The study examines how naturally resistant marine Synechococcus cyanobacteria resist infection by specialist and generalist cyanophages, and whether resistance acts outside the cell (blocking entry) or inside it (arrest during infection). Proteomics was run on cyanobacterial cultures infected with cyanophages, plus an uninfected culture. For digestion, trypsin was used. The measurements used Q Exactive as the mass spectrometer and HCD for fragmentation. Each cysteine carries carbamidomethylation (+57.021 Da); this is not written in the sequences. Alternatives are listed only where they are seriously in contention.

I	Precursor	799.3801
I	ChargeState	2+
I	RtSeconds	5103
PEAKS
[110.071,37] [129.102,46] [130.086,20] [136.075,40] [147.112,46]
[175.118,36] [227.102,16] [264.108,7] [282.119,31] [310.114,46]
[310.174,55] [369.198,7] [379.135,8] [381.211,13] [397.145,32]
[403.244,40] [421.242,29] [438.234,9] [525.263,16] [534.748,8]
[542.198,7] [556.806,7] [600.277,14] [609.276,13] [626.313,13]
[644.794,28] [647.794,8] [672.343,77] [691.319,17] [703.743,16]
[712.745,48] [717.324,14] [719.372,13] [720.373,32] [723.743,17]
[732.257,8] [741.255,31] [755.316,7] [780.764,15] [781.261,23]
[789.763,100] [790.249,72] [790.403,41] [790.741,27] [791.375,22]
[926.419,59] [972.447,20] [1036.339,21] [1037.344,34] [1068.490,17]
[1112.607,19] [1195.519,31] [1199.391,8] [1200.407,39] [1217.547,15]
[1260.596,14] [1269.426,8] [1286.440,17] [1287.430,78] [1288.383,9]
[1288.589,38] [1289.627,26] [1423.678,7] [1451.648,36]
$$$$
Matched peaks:
y1-H2O	129.102
y1-NH3	130.086
Imm-Y	136.075
y1	147.112
y2	310.174
y3	381.211
b3	403.244
y4	438.234
y5	525.263
b12-H2O^2+	600.277
b12^2+	609.276
y6	626.313
b13^2+	644.794
b6	672.343
b14-H2O^2+	717.324
y9	926.419
b9	972.447
y12	1195.519
b12	1217.547
a13	1260.596
b13	1288.589
b14	1451.648
Likeliest peptide: VFRPGDGNETSGAYK
Certainty: near certain, 99%
Alternative assignments: none in contention
PTMs: none; Calculated mass: 1596.7532 Da; Mass error: -4.7 ppm; Matched intensity: 38%; Bond coverage: 8 of 14; Termini: one end was not made by the enzyme